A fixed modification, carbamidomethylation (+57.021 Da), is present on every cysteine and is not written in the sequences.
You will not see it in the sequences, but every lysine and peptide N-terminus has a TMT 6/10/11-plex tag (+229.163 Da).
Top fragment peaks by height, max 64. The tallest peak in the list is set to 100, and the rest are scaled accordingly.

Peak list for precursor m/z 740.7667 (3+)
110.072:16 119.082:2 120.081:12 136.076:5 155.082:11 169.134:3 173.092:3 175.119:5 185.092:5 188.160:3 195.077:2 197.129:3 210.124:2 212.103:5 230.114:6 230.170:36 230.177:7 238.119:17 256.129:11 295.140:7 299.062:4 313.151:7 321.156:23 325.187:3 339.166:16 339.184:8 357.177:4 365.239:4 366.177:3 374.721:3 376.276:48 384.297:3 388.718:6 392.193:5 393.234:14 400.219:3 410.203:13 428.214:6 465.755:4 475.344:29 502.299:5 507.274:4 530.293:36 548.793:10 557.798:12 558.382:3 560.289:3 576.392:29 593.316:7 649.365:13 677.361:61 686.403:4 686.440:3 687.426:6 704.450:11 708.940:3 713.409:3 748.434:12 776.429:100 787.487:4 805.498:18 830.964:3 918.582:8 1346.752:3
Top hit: YHFVPGTTAVLTQTVK
Reliability: 0.99
Chemical formula: C98[13C]8H168N22[15N]2O27 | Intensity explained: 80% | Source protein: Proteasome subunit beta type-10 (PSMB10, P40306) | Organism: Homo sapiens | Stretches of unproven order: P5-G6, T7-V10
Fragment matches: 376.276 y1, 475.344 y2, 576.392 y3, 704.450 y4, 805.498 y5, 918.582 y6, 393.234 b1, 530.293 b2, 677.361 b3, 339.184 b3^2, 776.429 b4, 388.718 b4^2, 465.755 b6^2, 558.382 y3-H2O, 686.440 y4-H2O, 687.426 y4-NH3, 787.487 y5-H2O, 507.274 b7-H2O^2, 557.798 b8-H2O^2, 593.316 b9-H2O^2, 365.239 a1, 502.299 a2, 649.365 a3, 748.434 a4, 155.082 internal PG, 169.134 internal VP-CO, 173.092 internal TA, 197.129 internal VP, 212.103 internal TQ-H2O, 230.114 internal TQ, 238.119 internal PGT-H2O, 256.129 internal PGT, 357.177 internal PGTT, 428.214 internal PGTTA, 110.072 immonium H, 120.081 immonium F, 136.076 immonium Y, 230.170 intact tag

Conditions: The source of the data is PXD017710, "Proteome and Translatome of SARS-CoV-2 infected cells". The sample analysed here came from Homo sapiens. Human cells were infected with SARS-CoV-2 and their proteome and translatome were profiled at 2, 6, 10 and 24 hours after infection. Samples were multiplexed with TMT labelling, with a bridge channel of control sample, and the pooled multiplex was fractionated by high-pH reversed-phase chromatography. Conditions of this sample: run type: fraction series; material: cells; fraction: 7. Protease for the digest: trypsin. For these measurements the instrument was Q Exactive HF and fragmentation was done by HCD.